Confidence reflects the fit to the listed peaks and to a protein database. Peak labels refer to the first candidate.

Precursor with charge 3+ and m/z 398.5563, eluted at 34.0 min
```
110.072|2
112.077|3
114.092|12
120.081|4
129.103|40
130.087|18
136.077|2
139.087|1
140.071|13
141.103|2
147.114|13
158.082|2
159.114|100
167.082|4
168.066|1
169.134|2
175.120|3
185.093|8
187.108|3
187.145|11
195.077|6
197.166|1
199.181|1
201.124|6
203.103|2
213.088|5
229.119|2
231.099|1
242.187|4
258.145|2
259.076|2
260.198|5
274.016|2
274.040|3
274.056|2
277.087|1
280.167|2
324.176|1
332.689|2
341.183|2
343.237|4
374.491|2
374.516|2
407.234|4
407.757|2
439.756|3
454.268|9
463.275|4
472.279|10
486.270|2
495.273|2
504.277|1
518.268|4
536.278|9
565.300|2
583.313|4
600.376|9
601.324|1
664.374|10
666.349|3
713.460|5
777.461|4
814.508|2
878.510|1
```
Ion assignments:
| m/z | ion |
|---|---|
| 147.114 | y1 +K |
| 260.198 | y2 +I |
| 407.234 | y3 +M[Oxidation] |
| 536.278 | y4 +E |
| 664.374 | y5 +K |
| 332.689 | y5++ |
| 777.461 | y6 +L |
| 878.510 | y7 +T |
| 439.756 | y7++ |
| 504.277 | y8++ +E |
| 187.108 | b2 +SV |
| 129.103 | y1-H2O |
| 130.087 | y1-NH3 |
| 242.187 | y2-H2O |
| 343.237 | y3-CH4SO |
| 472.279 | y4-CH4SO |
| 518.268 | y4-H2O |
| 600.376 | y5-CH4SO |
| 324.176 | y5-NH3++ |
| 713.460 | y6-CH4SO |
| 814.508 | y7-CH4SO |
| 407.757 | y7-CH4SO++ |
| 495.273 | y8-H2O++ |
| 159.114 | a2 |
| 201.124 | int(VE-CO) |
| 203.103 | int(ET-CO) |
| 213.088 | int(ET-H2O) |
| 229.119 | int(VE) |
| 231.099 | int(ET) |
| 258.145 | int(KE) |
| 259.076 | int(EM[Oxidation]-H2O) |
| 277.087 | int(EM[Oxidation]) |
Rank 1: SVETLKEM[Oxidation]IK (prob. 99%)
Elemental formula: C51H92N12O18S; Intensity explained: 70%; Bond coverage: 8 of 9; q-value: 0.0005; From protein: Pyruvate kinase PKM (PKM, P14618); Position in protein: 57-66; Observed mass: 1192.647 Da; Stretches of unproven order: S1-V2

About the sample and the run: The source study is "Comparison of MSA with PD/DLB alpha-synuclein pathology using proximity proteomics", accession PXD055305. Organism of origin: Homo sapiens. Recorded for this sample: material: post-mortem brain sections (striatum and midbrain, pooled); extract: streptavidin bead capture of BAR-biotinylated proteins. enzyme=trypsin. Fragmentation by HCD; spectra measured on Orbitrap Fusion.